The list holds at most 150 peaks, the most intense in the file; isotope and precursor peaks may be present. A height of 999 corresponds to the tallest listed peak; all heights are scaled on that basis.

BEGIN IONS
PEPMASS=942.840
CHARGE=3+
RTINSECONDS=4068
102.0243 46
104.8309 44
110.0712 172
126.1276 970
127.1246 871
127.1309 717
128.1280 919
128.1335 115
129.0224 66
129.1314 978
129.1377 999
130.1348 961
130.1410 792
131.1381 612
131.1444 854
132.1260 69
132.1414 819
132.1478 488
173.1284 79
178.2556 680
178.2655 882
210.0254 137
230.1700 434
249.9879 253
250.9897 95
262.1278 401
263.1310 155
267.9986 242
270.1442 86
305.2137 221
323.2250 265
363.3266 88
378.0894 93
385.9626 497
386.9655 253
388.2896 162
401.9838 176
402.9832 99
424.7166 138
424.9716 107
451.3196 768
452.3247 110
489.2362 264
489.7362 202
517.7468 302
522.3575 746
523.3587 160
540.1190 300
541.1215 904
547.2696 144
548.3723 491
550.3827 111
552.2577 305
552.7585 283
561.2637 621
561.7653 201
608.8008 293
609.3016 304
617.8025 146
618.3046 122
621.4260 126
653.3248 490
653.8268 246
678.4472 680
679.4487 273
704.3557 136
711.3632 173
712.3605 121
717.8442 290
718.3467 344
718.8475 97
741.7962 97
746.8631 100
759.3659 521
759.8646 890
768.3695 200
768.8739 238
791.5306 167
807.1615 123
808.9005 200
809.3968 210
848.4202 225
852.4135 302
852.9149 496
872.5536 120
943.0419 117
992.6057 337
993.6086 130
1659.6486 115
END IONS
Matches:
- [+304.2071]-YENHEGSLAETVSISNLGVAK[+304.2071], 0.99
Modified residues: a TMTpro tag on the N-terminus and a TMTpro tag on K21
Molecular formula: C111[13C]14H202N28[15N]4O41
Calculated monoisotopic mass: 2825.5056 Da
Cleavages seen: 15 of 20
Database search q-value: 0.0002
Source protein: Cation-independent mannose-6-phosphate receptor (Igf2r, Q07113)
Residues: 827-847
Protein's organism: Mus musculus
Fragment ions: 110.07 immonium H, 126.13 reporter ion, 127.12 reporter ion, 127.13 reporter ion, 128.13 reporter ion, 128.13 reporter ion, 129.13 reporter ion, 129.14 reporter ion, 130.13 reporter ion, 130.14 reporter ion, 131.14 reporter ion, 131.14 reporter ion, 132.14 reporter ion, 132.15 reporter ion, 305.21 tag ion, 424.72 b4^2, 451.32 y1, 452.32 y1 M+1, 489.24 b5^2, 489.74 b5^2 M+1, 517.75 b6^2, 522.36 y2, 523.36 y2 M+1, 552.26 b7-H2O^2, 552.76 b7-H2O^2 M+1, 561.26 b7^2, 561.77 b7^2 M+1, 608.80 b8-H2O^2, 609.30 b8-H2O^2 M+1, 617.80 b8^2, 618.30 b8^2 M+1, 621.43 y3, 653.32 b9^2, 653.83 b9^2 M+1, 678.45 y4, 679.45 y4 M+1, 711.36 b3, 712.36 b3 M+1, 717.84 b10^2, 718.35 b10^2 M+1, 718.85 b10^2 M+2, 759.37 b11-H2O^2, 759.86 b11-H2O^2 M+1, 768.37 b11^2, 768.87 b11^2 M+1, 791.53 y5, 808.90 b12-H2O^2, 809.40 b12-H2O^2 M+1, 848.42 b4, 852.41 b13-H2O^2, 852.91 b13-H2O^2 M+1, 992.61 y7, 993.61 y7 M+1

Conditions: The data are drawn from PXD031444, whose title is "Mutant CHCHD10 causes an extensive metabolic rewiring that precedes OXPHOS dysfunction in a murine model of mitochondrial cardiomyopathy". The biological source of the sample is Mus musculus. Sample details: material: heart. Digestion: trypsin. Mass spectrometer: Orbitrap Fusion Lumos. Fragmentation method: HCD.